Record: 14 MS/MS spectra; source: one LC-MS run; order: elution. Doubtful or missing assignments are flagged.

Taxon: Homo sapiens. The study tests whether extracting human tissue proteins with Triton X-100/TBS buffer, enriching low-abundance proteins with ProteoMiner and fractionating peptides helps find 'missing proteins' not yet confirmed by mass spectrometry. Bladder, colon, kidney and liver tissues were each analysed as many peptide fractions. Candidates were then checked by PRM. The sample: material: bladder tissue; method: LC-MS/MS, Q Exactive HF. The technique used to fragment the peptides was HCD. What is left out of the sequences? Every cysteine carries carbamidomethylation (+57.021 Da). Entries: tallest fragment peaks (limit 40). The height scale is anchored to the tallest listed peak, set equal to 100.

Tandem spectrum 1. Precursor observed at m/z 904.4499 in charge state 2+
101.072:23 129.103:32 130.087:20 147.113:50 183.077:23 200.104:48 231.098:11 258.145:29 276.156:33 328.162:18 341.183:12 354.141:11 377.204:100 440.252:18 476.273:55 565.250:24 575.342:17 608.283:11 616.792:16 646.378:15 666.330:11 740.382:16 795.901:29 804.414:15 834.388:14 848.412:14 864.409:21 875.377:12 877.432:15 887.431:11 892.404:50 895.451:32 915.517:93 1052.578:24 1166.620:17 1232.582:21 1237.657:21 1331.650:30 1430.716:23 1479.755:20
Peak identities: y1 = 147.113, y2 = 276.156, y3 = 377.204, y4 = 476.273, y5 = 575.342, y6 = 646.378, y9 = 915.517, y10 = 1052.578, y11 = 1166.620, y12 = 1237.657, y15 = 1479.755, y15(2+) = 740.382, y16(2+) = 804.414, b2 = 200.104, b3 = 328.162, b9 = 892.404, b13 = 1232.582, b13(2+) = 616.792, b14 = 1331.650, b14(2+) = 666.330, b15 = 1430.716, y1-H2O = 129.103, y1-NH3 = 130.087, y2-H2O = 258.145, y16-NH3(2+) = 795.901, b2-NH3 = 183.077, b9-NH3 = 875.377, b13-NH3(2+) = 608.283, a9 = 864.409, p-NH3(2+) = 895.451, int(TE) = 231.098, int(PTAA) = 341.183, int(PTAAV) = 440.252, imm(Q) = 101.072
Best candidate: AQQGGQANHPTAAVVTEK with an M+1 precursor
Estimated confidence: 90%

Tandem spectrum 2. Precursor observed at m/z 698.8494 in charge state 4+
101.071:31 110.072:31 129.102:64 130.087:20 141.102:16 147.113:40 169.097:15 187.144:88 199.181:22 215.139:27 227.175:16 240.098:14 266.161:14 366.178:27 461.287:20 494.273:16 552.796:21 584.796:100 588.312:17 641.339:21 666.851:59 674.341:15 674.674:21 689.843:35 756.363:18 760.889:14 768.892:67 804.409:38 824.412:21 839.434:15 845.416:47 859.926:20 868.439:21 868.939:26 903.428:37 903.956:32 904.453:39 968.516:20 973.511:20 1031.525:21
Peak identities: y1 = 147.113, y3 = 461.287, y7 = 845.416, y8 = 973.511, y13(2+) = 760.889, y14(2+) = 804.409, y15(2+) = 868.439, y16(2+) = 903.956, b2 = 215.139, y1-H2O = 129.102, y1-NH3 = 130.087, y15-NH3(2+) = 859.926, a2 = 187.144, imm(Q) = 101.071, y15(2+)+i = 868.939, y16(2+)+i = 904.453
Best candidate: TINNGTQQQAQSMTTTIKPGDDWKK with an M+1 precursor
Estimated confidence: 90%

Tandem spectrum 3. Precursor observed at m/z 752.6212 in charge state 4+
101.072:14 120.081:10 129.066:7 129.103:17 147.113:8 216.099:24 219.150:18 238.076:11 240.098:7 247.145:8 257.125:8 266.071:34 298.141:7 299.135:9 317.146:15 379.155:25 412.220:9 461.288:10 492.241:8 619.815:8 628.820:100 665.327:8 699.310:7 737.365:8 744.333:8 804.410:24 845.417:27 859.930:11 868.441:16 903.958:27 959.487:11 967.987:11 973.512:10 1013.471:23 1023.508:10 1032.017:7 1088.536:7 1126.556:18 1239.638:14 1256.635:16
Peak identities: y1 = 147.113, y3 = 461.288, y7 = 845.417, y8 = 973.512, y14(2+) = 804.410, y15(2+) = 868.441, y16(2+) = 903.958, y17(2+) = 967.987, y18(2+) = 1032.017, b2 = 216.099, b3 = 317.146, y1-H2O = 129.103, y15-NH3(2+) = 859.930, y18-NH3(2+) = 1023.508, b3-H2O = 299.135, b4-H2O = 412.220, int(PGDDWK) = 699.310, imm(Q) = 101.072
Best candidate: TNTINNGTQQQAQSMTTTIKPGDDWKK with an M+1 precursor
Estimated confidence: 90%

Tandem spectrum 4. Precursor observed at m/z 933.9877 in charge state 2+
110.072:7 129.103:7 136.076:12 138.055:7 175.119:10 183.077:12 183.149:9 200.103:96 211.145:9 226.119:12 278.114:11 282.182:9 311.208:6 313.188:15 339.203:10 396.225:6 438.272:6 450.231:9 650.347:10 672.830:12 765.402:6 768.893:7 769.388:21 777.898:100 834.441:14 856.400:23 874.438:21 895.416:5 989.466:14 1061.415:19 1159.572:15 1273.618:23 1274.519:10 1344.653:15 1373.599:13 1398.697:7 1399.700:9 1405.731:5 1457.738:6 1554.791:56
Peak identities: y1 = 175.119, y4 = 450.231, y6 = 650.347, y8 = 874.438, y9 = 989.466, y11 = 1159.572, y12 = 1273.618, y13 = 1344.653, y13(2+) = 672.830, y14 = 1457.738, y15 = 1554.791, y15(2+) = 777.898, y16(2+) = 834.441, b2 = 200.103, b3 = 313.188, y15-H2O(2+) = 768.893, b2-NH3 = 183.077, int(IP-CO) = 183.149, int(IP) = 211.145, int(PLA) = 282.182, int(QIP) = 339.203, int(PLAN) = 396.225, imm(H) = 110.072
Best candidate: AQIPLANGLDSHSITSSR
Estimated confidence: 99%

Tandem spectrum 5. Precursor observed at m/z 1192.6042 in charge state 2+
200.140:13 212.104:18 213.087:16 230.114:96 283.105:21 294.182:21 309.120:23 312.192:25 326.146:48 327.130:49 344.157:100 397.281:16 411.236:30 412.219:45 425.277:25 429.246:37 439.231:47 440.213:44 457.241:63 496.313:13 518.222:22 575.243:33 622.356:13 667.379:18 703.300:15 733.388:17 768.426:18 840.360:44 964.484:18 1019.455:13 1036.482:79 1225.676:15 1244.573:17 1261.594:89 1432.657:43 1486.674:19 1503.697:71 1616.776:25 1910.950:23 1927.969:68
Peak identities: y6 = 518.222, y7 = 575.243, y9 = 703.300, y10 = 840.360, y12 = 1036.482, y14 = 1261.594, y16 = 1432.657, y17 = 1503.697, y18 = 1616.776, y21 = 1927.969, y21(2+) = 964.484, b2 = 230.114, b3 = 344.157, b4 = 457.241, b7 = 768.426, y12-NH3 = 1019.455, y14-NH3 = 1244.573, y17-NH3 = 1486.674, y21-NH3 = 1910.950, b2-H2O = 212.104, b2-NH3 = 213.087, b3-H2O = 326.146, b3-NH3 = 327.130, b4-H2O = 439.231, b4-NH3 = 440.213, a4 = 429.246, int(IPT-H2O) = 294.182, int(IPT) = 312.192, int(IPTL) = 425.277, int(PTLIA) = 496.313
Best candidate: QTNIPTLIAGNPQPVHGAGPGSGSN
Estimated confidence: 98%

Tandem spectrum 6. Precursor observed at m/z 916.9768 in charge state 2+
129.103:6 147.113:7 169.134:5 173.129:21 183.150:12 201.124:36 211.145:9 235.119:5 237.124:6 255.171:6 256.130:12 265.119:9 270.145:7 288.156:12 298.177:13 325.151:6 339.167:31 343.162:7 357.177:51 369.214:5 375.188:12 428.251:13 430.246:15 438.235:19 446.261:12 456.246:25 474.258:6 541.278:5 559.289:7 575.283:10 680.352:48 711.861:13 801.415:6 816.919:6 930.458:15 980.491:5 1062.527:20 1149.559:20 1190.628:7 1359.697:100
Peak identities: y1 = 147.113, y3 = 430.246, y4 = 559.289, y8 = 1062.527, y9 = 1149.559, y9(2+) = 575.283, y11 = 1359.697, y11(2+) = 680.352, y14(2+) = 816.919, b2 = 201.124, b3 = 288.156, b4 = 375.188, b5 = 474.258, y1-H2O = 129.103, y4-H2O = 541.278, b3-H2O = 270.145, b4-H2O = 357.177, b5-H2O = 456.246, a2 = 173.129, a5 = 446.261, int(PI-CO) = 183.150, int(PI) = 211.145, int(PIS) = 298.177
Best candidate: SLSSVPISPYKDEPWK
Estimated confidence: 99%

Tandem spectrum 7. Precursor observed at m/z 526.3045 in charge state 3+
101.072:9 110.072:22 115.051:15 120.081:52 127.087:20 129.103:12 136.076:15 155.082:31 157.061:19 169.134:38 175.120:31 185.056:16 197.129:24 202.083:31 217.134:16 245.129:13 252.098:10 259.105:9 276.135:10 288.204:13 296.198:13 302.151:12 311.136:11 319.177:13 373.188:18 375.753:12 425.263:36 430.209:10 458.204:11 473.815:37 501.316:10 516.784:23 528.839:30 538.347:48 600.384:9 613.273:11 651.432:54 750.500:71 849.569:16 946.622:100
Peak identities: y1 = 175.120, y2 = 288.204, y3 = 425.263, y4 = 538.347, y5 = 651.432, y6 = 750.500, y6(2+) = 375.753, y7 = 849.569, y8 = 946.622, y8(2+) = 473.815, b2 = 202.083, b3 = 259.105, b2-NH3 = 185.056, b6-H2O = 613.273, int(GP-CO) = 127.087, int(GP) = 155.082, int(PV-CO) = 169.134, int(PV) = 197.129, int(PF-CO) = 217.134, int(PF) = 245.129, int(FQ) = 276.135, int(PVV) = 296.198, int(GPF) = 302.151, int(PFQ) = 373.188, int(GPFQ) = 430.209, imm(Q) = 101.072, imm(H) = 110.072, imm(F) = 120.081
Best candidate: SNGPFQPVVLLHIR
Estimated confidence: 99%

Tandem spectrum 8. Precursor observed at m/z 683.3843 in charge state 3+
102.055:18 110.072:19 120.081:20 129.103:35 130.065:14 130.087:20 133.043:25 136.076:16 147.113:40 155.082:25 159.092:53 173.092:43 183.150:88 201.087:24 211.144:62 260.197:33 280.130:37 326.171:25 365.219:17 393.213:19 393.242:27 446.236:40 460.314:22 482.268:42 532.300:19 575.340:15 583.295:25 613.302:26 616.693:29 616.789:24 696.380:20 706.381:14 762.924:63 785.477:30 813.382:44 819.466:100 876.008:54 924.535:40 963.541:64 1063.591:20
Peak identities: y1 = 147.113, y2 = 260.197, y4 = 460.314, y5 = 575.340, y7 = 785.477, y7(2+) = 393.242, y13(2+) = 706.381, y14(2+) = 762.924, y15(2+) = 819.466, y16(2+) = 876.008, y17(2+) = 924.535, y17(3+) = 616.693, b2 = 201.087, y1-H2O = 129.103, y1-NH3 = 130.087, b3-H2O = 280.130, b4-H2O = 393.213, a1 = 102.055, a2 = 173.092, int(PL-CO) = 183.150, int(PL) = 211.144, int(PLD) = 326.171
Best candidate: Q(deam)APLIIRPDSGNPLDTVLK
Estimated confidence: 99%

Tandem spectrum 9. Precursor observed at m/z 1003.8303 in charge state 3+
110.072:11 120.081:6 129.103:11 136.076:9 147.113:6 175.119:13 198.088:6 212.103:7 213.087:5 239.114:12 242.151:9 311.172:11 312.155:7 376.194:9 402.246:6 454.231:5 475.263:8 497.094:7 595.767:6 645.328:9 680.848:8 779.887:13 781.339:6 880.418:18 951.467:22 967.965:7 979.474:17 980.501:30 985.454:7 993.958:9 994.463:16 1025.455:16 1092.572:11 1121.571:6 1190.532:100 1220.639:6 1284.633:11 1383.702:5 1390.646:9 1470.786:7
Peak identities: y1 = 175.119, y10 = 1190.532, y10(2+) = 595.767, y12 = 1390.646, b8 = 880.418, b10 = 1092.572, b11 = 1220.639, b3-H2O = 311.172, b3-NH3 = 312.155, b12-H2O(2+) = 645.328, b13-H2O(2+) = 680.848, int(PN) = 212.103, int(TH) = 239.114, int(LQ) = 242.151, imm(H) = 110.072
Best candidate: QVTHDQ(deam)AVVLQSALQSIPNPSSECMLR
Estimated confidence: 50%
Other candidates: Q(deam)VTHDQAVVLQSALQSIPNPSSECMLR (40%)
These differ only in where the modification sits.

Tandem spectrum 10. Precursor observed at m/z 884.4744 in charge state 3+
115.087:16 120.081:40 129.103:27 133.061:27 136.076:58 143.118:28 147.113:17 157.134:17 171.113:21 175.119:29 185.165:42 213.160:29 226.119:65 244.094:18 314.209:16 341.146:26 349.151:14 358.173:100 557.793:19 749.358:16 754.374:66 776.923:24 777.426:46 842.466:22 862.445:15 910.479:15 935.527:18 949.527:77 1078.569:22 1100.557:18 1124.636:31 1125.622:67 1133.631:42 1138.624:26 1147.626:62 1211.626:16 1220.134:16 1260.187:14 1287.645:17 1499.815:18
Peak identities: y1 = 133.061, y3 = 358.173, y7 = 754.374, y8 = 910.479, y21(2+) = 1220.134, b2 = 213.160, b3 = 314.209, b10 = 1124.636, b13 = 1499.815, b16(2+) = 949.527, b20(2+) = 1147.626, b22(2+) = 1260.187, y2-NH3 = 244.094, y3-NH3 = 341.146, y21-NH3(2+) = 1211.626, b20-H2O(2+) = 1138.624, a2 = 185.165, int(PQ) = 226.119, imm(F) = 120.081
Best candidate: VLTLSERPLDFLDLERPPTTPQN
Estimated confidence: 90%

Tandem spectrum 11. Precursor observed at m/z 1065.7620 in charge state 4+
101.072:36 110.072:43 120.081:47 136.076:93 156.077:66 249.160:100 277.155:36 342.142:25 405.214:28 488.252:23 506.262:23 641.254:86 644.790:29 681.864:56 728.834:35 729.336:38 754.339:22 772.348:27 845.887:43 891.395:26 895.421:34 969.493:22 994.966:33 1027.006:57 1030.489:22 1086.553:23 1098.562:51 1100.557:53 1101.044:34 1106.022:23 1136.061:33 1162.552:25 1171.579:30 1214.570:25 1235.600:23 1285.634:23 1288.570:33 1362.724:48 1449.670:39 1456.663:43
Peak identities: y1 = 156.077, y3 = 342.142, y6 = 641.254, y7 = 754.339, y8 = 891.395, y11 = 1288.570, y11(2+) = 644.790, y13 = 1456.663, y13(2+) = 728.834, y14(2+) = 772.348, y15(2+) = 845.887, y16(2+) = 895.421, y18(2+) = 994.966, y19(2+) = 1030.489, b2 = 277.155, b3 = 405.214, b4 = 506.262, b11 = 1362.724, b11(2+) = 681.864, b16(2+) = 969.493, b17(2+) = 1027.006, b19(2+) = 1136.061, b20(2+) = 1171.579, b21(2+) = 1235.600, b4-H2O = 488.252, a2 = 249.160, imm(Q) = 101.072, imm(H) = 110.072, imm(F) = 120.081, imm(Y) = 136.076, y13(2+)+i = 729.336
Best candidate: YLQTIVQHHLEPTTFEDFAAQVFSPAPYHHLPSDADH with an M+1 precursor
Estimated confidence: 90%

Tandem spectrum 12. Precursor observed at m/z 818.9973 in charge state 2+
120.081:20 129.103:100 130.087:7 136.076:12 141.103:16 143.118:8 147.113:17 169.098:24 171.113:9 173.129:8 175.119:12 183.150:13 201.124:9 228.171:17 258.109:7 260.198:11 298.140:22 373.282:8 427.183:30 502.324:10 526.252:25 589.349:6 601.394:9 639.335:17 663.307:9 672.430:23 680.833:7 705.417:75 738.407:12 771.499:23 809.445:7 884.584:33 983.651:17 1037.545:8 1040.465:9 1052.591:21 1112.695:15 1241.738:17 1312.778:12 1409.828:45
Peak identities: y1 = 147.113, y2 = 260.198, y3 = 373.282, y4 = 502.324, y5 = 601.394, y6 = 672.430, y7 = 771.499, y8 = 884.584, y9 = 983.651, y10 = 1112.695, y11 = 1241.738, y12 = 1312.778, y13 = 1409.828, y13(2+) = 705.417, b2 = 228.171, y1-H2O = 129.103, y1-NH3 = 130.087, int(PA-CO) = 141.103, int(VA-CO) = 143.118, int(PA) = 169.098, int(VA) = 171.113, int(PAE) = 298.140, int(PAEE) = 427.183, int(PAEEV) = 526.252, int(PAEEVL) = 639.335
Best candidate: KVPAEEVLVAVELLK
Estimated confidence: 99%

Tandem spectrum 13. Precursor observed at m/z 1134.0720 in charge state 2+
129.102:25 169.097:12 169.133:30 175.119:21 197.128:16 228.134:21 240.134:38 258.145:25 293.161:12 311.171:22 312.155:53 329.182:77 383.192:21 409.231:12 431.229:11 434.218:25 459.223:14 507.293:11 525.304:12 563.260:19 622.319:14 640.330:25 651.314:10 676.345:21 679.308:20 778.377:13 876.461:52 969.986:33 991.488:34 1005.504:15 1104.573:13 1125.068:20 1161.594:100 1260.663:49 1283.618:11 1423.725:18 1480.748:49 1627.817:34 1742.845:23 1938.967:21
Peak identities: y1 = 175.119, y3 = 434.218, y4 = 563.260, y5 = 676.345, y7 = 876.461, y8 = 991.488, y9 = 1104.573, y10 = 1161.594, y11 = 1260.663, y12 = 1423.725, y13 = 1480.748, y14 = 1627.817, y15 = 1742.845, y17 = 1938.967, y17(2+) = 969.986, y18(2+) = 1005.504, b2 = 258.145, b3 = 329.182, b5 = 525.304, b6 = 640.330, b2-H2O = 240.134, b3-H2O = 311.171, b3-NH3 = 312.155, b5-H2O = 507.293, b6-H2O = 622.319, p-H2O(2+) = 1125.068, int(AP) = 169.097, int(PV-CO) = 169.133, int(PV) = 197.128, int(APVD) = 383.192, int(PVDF) = 459.223, int(PVDFGY) = 679.308
Best candidate: EKAPVDFGYVGIDSILEQMR
Estimated confidence: 99%

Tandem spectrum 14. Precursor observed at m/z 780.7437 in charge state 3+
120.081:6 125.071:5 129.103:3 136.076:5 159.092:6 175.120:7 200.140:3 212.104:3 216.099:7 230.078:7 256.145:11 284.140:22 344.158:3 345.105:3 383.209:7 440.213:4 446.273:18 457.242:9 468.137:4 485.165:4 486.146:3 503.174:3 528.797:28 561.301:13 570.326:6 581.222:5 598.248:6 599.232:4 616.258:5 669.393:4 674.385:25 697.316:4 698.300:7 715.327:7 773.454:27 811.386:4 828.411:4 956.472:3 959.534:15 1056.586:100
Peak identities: y1 = 175.120, y4 = 446.273, y5 = 561.301, y6 = 674.385, y7 = 773.454, y8 = 959.534, y9 = 1056.586, y9(2+) = 528.797, b2 = 230.078, b3 = 345.105, b5 = 503.174, b6 = 616.258, b7 = 715.327, b8 = 828.411, b10 = 956.472, b5-H2O = 485.165, b5-NH3 = 486.146, b6-H2O = 598.248, b6-NH3 = 599.232, b7-H2O = 697.316, b7-NH3 = 698.300, b8-NH3 = 811.386, int(TN) = 216.099, int(PW-CO) = 256.145, int(PW) = 284.140, int(GATN) = 344.158, int(PWV) = 383.209, imm(W) = 159.092
Best candidate: NN(deam)DGTLVLGATNIPWVLDSAIR
Estimated confidence: 85%
Other candidates: N(deam)NDGTLVLGATNIPWVLDSAIR (10%)
These differ only in where the modification sits.